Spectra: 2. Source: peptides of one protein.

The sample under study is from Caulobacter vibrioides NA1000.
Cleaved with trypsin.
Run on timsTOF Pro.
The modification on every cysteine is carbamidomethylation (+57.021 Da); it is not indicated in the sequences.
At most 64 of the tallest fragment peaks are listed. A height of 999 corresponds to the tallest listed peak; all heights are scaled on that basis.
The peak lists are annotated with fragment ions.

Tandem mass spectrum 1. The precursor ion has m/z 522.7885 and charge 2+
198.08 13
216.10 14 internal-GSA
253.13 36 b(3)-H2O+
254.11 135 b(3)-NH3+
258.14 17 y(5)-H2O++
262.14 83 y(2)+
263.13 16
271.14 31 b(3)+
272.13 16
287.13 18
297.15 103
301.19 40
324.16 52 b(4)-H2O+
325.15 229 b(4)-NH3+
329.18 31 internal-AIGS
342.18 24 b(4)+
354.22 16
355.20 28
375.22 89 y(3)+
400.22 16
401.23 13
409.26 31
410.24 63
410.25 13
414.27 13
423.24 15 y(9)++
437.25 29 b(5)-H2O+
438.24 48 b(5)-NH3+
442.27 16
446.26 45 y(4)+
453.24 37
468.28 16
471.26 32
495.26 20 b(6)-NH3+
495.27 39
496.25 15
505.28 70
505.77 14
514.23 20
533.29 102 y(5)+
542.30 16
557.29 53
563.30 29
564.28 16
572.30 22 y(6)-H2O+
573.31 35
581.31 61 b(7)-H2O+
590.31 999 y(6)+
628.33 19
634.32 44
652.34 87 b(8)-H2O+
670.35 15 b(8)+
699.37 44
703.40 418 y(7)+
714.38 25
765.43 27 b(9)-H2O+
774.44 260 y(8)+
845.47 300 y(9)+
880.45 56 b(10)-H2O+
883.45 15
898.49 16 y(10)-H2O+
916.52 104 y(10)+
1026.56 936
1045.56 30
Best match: QAAAIGSALDK
Posterior probability: 0.99

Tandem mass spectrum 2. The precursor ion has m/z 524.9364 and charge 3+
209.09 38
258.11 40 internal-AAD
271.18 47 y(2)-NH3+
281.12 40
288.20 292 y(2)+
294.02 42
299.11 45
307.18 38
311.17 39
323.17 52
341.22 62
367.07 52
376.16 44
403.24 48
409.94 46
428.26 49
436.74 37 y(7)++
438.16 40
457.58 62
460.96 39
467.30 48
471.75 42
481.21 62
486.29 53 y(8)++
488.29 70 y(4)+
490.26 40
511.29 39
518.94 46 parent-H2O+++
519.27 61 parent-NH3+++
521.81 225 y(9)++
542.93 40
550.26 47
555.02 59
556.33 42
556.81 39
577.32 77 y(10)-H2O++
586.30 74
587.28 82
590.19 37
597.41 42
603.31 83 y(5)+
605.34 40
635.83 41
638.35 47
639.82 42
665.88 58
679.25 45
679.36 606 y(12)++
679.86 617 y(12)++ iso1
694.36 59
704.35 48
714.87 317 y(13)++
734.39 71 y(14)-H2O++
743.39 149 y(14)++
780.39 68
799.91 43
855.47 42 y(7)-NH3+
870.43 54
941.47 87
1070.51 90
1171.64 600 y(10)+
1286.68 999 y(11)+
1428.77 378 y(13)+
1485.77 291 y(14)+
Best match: SGAADEAVRLDAELR
Posterior probability: 0.99

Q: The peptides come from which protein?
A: Serine--tRNA ligase (serS, B8GX53).

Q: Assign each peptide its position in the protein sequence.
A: SGAADEAVRLDAELR (24-38), QAAAIGSALDK (241-251).

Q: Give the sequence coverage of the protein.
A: Of the 482 residues in the protein, the peptides cover 26, or 5%.